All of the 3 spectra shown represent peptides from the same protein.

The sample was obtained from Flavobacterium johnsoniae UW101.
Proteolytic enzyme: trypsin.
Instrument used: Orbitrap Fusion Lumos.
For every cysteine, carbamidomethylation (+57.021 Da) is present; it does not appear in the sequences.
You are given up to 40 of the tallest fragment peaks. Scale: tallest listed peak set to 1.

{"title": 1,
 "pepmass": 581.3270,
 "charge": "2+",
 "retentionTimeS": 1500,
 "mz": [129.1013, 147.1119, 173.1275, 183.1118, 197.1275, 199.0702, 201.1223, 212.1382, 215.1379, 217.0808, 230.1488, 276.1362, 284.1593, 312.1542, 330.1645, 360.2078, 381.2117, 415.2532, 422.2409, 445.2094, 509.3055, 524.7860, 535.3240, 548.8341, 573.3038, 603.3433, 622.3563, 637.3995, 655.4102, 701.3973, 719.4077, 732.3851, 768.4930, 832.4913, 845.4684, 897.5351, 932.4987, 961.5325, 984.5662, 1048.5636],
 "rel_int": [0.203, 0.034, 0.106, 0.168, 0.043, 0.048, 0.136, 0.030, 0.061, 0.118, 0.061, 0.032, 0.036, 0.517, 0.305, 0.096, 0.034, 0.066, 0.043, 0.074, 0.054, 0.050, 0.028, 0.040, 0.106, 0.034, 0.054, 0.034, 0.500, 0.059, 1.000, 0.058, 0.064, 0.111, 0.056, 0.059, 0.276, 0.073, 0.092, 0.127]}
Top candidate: ISEIPSLM(ox)KK (0.99)
Peaks accounted for: 129.1013 y1-H2O, 147.1119 y1, 173.1275 a2, 183.1118 b2-H2O, 199.0702 int SE-H2O, 201.1223 b2, 217.0808 int SE, 276.1362 int M(ox)K, 312.1542 b3-H2O, 330.1645 b3, 360.2078 y6²⁺, 422.2409 y3, 445.2094 int PSLM(ox), 524.7860 y9²⁺, 535.3240 y4, 573.3038 int PSLM(ox)K, 622.3563 y5, 655.4102 y6-CH4SO, 701.3973 y6-H2O, 719.4077 y6, 768.4930 y7-CH4SO, 832.4913 y7, 897.5351 y8-CH4SO, 961.5325 y8, 984.5662 y9-CH4SO, 1048.5636 y9

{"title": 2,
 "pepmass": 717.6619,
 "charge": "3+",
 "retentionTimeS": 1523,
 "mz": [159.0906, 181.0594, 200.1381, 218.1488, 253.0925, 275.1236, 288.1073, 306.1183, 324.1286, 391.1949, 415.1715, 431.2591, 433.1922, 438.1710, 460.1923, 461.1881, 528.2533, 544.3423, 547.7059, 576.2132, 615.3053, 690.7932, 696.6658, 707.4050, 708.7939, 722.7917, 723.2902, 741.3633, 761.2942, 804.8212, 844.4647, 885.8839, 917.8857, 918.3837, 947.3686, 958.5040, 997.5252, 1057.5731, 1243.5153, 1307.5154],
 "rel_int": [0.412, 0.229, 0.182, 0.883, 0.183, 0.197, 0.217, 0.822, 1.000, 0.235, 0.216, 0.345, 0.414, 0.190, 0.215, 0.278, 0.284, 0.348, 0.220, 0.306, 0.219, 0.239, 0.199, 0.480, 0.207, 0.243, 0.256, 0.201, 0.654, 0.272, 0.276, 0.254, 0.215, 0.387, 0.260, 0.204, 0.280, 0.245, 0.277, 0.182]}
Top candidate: GEHHDGQWM(ox)VNHYINVAK (0.99)
Peaks accounted for: 159.0906 Imm-W, 200.1381 y2-H2O, 218.1488 y2, 253.0925 int HD, 275.1236 int HH, 306.1183 b3-H2O, 324.1286 b3, 391.1949 int YIN, 415.1715 int NHY, 431.2591 y4, 433.1922 a4, 438.1710 int HDGQ, 461.1881 b4, 528.2533 int NHYI, 544.3423 y5, 547.7059 b9²⁺, 576.2132 b5, 707.4050 y6, 722.7917 b12²⁺, 723.2902 b12²⁺ iso1, 761.2942 b7, 844.4647 y7, 917.8857 b15²⁺, 918.3837 b15²⁺ iso1, 947.3686 b8, 958.5040 y8, 1057.5731 y9, 1243.5153 b11-CH4SO, 1307.5154 b11

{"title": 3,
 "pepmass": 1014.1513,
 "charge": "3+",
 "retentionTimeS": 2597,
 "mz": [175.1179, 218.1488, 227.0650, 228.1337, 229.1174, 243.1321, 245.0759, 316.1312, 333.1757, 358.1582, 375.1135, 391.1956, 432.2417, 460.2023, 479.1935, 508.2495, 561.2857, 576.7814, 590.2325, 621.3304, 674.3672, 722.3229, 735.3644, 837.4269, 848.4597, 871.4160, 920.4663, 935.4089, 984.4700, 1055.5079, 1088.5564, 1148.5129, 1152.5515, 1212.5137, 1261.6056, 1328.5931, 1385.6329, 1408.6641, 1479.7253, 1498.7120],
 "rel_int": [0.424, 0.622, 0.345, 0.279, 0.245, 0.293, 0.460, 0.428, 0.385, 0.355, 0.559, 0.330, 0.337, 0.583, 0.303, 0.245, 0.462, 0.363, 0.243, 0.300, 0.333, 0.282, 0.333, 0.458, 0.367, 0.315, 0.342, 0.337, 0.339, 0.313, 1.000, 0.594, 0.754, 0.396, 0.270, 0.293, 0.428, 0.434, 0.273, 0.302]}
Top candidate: SDDGLYINIHEAGLINYPAM(ox)YLEVDAK (0.99)
Peaks accounted for: 218.1488 y2, 316.1312 int PAM(ox), 333.1757 y3, 375.1135 b4, 391.1956 int YIN, 432.2417 y4, 479.1935 int YPAM(ox), 561.2857 y5, 576.7814 y10²⁺, 674.3672 y6, 837.4269 y7, 920.4663 y8-CH4SO, 984.4700 y8, 1055.5079 y9, 1088.5564 y10-CH4SO, 1152.5515 y10, 1328.5931 b12, 1385.6329 b13, 1498.7120 b14

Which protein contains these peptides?
Candidate alpha-glucosidase Glycoside hydrolase family 97 (Fjoh_1209, A5FKN5).

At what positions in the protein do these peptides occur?
ISEIPSLMKK (182-191), SDDGLYINIHEAGLINYPAMYLEVDAK (215-241), GEHHDGQWMVNHYINVAK (456-473).

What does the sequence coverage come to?
The sequence coverage is 55 of 715 residues, equal to 8%.